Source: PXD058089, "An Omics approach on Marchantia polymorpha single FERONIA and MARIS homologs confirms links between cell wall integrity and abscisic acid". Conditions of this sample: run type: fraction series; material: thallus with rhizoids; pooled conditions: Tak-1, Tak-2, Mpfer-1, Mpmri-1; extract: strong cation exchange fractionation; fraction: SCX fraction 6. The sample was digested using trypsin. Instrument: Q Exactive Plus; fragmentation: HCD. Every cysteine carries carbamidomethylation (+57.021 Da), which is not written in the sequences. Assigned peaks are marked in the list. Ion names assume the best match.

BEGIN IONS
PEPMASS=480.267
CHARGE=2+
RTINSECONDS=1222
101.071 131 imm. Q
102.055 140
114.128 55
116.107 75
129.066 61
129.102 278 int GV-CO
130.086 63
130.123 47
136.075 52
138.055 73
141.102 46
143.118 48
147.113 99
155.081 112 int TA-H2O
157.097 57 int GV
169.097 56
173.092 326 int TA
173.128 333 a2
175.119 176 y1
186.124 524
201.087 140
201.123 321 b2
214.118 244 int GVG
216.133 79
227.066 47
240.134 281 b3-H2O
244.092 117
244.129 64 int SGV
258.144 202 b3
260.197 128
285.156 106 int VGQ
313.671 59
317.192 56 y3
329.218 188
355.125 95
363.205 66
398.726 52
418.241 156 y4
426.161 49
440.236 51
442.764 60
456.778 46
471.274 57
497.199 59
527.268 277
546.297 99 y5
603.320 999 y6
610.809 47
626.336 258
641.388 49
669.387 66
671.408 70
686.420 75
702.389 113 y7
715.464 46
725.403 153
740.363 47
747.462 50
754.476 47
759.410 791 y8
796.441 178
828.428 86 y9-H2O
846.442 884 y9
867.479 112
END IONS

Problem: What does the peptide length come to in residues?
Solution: Residue count: 10.

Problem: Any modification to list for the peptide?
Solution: No.

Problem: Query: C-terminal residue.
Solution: Arginine, symbol R.

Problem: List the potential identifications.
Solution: ISGVGQTAAR - confident
Apparently also in the isolation window: AEQDQAAVVSHQR (3+, m/z 480.24): b2 = 201.087, y3 = 440.236, y4 = 527.268, y5 = 626.336, y6 = 725.403, y7 = 796.441, y8 = 867.479